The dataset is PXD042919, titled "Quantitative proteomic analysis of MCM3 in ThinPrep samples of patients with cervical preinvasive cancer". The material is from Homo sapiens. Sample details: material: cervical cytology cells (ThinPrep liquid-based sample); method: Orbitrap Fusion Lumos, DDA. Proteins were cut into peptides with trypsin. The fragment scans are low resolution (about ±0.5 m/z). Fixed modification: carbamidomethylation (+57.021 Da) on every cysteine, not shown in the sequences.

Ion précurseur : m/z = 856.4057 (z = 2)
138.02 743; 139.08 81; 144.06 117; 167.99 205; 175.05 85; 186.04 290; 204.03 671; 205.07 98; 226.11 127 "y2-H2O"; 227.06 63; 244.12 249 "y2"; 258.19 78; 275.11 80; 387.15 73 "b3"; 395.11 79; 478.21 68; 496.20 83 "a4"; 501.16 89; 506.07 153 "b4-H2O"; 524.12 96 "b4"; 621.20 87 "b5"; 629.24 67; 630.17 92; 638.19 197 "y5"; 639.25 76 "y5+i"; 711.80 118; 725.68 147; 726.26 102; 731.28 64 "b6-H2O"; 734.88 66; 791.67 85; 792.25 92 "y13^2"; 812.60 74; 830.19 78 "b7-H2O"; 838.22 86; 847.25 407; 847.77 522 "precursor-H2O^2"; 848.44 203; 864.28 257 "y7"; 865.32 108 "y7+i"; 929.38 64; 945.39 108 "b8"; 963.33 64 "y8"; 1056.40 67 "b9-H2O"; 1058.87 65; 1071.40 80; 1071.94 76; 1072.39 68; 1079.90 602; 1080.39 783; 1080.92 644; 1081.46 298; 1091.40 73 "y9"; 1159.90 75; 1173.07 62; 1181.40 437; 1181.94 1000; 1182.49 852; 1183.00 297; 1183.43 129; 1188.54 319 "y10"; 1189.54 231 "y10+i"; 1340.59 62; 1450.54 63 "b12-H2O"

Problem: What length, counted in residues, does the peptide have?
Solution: Its length is 14 residues.

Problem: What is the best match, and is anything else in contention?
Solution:
1. EPCHPKVPEPCHPK: 99%